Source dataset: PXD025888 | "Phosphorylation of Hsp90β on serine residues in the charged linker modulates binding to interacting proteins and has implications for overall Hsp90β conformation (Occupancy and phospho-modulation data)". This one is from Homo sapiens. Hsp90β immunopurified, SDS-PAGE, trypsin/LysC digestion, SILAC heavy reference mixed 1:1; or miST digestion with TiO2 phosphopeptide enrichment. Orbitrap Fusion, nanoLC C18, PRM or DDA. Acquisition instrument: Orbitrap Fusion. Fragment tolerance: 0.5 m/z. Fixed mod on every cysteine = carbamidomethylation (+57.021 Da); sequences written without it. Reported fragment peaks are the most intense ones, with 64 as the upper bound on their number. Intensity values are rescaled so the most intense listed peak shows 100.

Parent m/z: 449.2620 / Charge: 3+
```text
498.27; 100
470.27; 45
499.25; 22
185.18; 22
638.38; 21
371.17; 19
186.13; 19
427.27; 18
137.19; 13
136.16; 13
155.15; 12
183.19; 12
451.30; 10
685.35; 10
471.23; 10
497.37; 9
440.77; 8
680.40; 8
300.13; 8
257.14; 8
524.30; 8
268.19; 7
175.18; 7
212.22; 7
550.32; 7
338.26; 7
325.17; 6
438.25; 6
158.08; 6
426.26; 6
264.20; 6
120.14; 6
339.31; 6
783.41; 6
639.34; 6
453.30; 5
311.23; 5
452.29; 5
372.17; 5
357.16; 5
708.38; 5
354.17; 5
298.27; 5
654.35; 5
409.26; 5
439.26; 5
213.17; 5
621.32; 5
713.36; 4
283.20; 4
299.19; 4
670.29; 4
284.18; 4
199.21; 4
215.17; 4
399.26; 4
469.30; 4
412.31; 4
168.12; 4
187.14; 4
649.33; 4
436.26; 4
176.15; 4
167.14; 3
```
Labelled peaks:
155.15 y1+ +K(+8.01)
268.19 y2+ +I
453.30 y4+ +NA
524.30 y5+ +A
638.38 y6+ +N
264.20 b2+ +R(+10.01)P
427.27 b3+ +Y
498.27 b4+ +A
708.38 b6+ +PI
137.19 y1-H2O+
436.26 y4-NH3+
409.26 b3-H2O+
399.26 a3+
470.27 a4+
136.16 Y immonium
499.25 b4+ M+1
639.34 y6+ M+1
Proposed peptides:
1. R(+10.01)PYAPINANAIK(+8.01): secure, 99%
Modifications: a heavy SILAC label on R1 and a heavy SILAC label on K12
Monoisotopic mass: 1344.7633 Da
Precursor error: +0.7 ppm
Cleavages seen: 8 of 11
Species: Homo sapiens
Observed mass: 1344.764 Da
Residues whose order the peaks leave open: R1-P2, P5-I6, N9-A10